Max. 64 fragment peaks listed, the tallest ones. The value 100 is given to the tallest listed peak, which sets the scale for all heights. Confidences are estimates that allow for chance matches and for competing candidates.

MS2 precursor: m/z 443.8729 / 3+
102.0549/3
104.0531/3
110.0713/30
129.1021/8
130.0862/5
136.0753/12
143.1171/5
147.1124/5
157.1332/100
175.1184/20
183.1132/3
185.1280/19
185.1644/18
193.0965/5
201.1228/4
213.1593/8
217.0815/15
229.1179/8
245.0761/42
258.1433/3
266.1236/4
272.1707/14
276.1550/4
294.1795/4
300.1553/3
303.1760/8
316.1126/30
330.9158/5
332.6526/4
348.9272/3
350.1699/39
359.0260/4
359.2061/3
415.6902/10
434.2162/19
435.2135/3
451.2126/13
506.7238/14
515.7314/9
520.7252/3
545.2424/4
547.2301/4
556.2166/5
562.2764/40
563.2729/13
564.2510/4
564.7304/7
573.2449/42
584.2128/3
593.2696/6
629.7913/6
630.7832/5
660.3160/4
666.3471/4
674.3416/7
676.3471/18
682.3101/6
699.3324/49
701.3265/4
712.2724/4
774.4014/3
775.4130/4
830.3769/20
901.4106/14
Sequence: ALDEAMHQMQR
Assignment confidence: 99%
Could also be: nothing close
Modifications: none; Calculated mass: 1328.5965 Da; Matched intensity: 74%; Measured neutral mass: 1328.597 Da; Residues the ladder does not order: none
Assigned peaks: 175.12: y1 +R, 303.18: y2 +Q, 434.22: y3 +M, 562.28: y4 +Q, 699.33: y5 +H, 350.17: y5²⁺, 830.38: y6 +M, 415.69: y6²⁺, 901.41: y7 +A, 451.21: y7²⁺, 515.73: y8²⁺ +E, 573.24: y9²⁺ +D, 629.79: y10²⁺ +L, 185.13: b2 +AL, 300.16: b3 +D, 545.24: y4-NH3, 682.31: y5-NH3, 506.72: y8-H2O²⁺, 564.73: y9-NH3²⁺, 157.13: a2, 201.12: internal LD-CO, 217.08: internal DE-CO, 229.12: internal LD, 245.08: internal DE, 266.12: internal HQ, 316.11: internal DEA, 102.05: imm(E), 104.05: imm(M), 110.07: imm(H)

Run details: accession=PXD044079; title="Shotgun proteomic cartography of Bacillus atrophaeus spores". Sample origin: Bacillus atrophaeus ATCC 9372. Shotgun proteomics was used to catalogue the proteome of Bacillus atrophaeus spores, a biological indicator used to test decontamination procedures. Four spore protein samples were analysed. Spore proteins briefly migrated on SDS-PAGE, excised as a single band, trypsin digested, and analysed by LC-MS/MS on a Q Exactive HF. Sample details: strain: ATCC 9372; material: spores; extract: SDS-PAGE single band, trypsin digest. Protease for the digest: trypsin. Run on Q Exactive HF.